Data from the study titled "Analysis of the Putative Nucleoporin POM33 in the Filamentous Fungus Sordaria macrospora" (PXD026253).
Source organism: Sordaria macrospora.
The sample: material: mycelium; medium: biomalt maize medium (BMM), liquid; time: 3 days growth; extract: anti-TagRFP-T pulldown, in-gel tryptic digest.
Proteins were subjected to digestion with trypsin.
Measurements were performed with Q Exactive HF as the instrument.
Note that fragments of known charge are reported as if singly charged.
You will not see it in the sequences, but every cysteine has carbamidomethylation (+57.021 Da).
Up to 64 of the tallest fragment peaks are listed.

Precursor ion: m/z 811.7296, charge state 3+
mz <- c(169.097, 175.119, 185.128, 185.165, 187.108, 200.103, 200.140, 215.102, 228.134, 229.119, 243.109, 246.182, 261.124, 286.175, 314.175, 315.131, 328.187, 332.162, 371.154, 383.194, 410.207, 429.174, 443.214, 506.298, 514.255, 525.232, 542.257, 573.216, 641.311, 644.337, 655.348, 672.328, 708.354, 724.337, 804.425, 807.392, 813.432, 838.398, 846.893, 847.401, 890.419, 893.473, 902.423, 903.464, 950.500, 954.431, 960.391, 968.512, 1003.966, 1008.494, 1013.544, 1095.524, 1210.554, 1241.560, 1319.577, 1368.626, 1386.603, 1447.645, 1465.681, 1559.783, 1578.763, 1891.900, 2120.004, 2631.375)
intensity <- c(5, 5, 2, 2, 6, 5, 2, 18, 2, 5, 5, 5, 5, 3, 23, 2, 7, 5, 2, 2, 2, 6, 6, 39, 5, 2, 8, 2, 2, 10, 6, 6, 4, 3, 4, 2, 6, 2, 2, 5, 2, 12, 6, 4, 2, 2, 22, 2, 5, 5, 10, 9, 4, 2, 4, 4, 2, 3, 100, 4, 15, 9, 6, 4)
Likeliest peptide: VDVLDAQNLPSADSN[Deamidated]GKSDPYVK - 99%
Mods: deamidation on N15; Precursor mass error: -1.5 ppm; Protein: Tricalbin (SMACR_02980, A0A8S8ZX74); Residues: 1080-1102; Organism: Sordaria macrospora; Order not shown by the fragments: V1-D2, A6-Q7, G16-K17, S18-D19, P20-Y21, V22-K23
Ions assigned:
a2: 187.108
internal AQ: 200.103
internal NL-CO: 200.140
b2: 215.102
internal NL: 228.134
internal LD: 229.119
internal QN: 243.109
y2: 246.182
internal PY: 261.124
a3: 286.175
b3: 314.175
internal DAQ: 315.131
internal DVL: 328.187
internal PSAD: 371.154
internal DAQN: 429.174
internal DVLD: 443.214
y4: 506.298
internal PSADSN[Deamidated]: 573.216
y12++: 641.311
y6: 708.354
b8-NH3: 838.398
y16++: 846.893
y8: 893.473
y17-NH3++: 902.423
b9-H2O: 950.500
b9: 968.512
y19++: 1003.966
y9: 1008.494
y10: 1095.524
y11: 1210.554
y13: 1368.626
y14: 1465.681
y15: 1578.763
y18: 1891.900
y20: 2120.004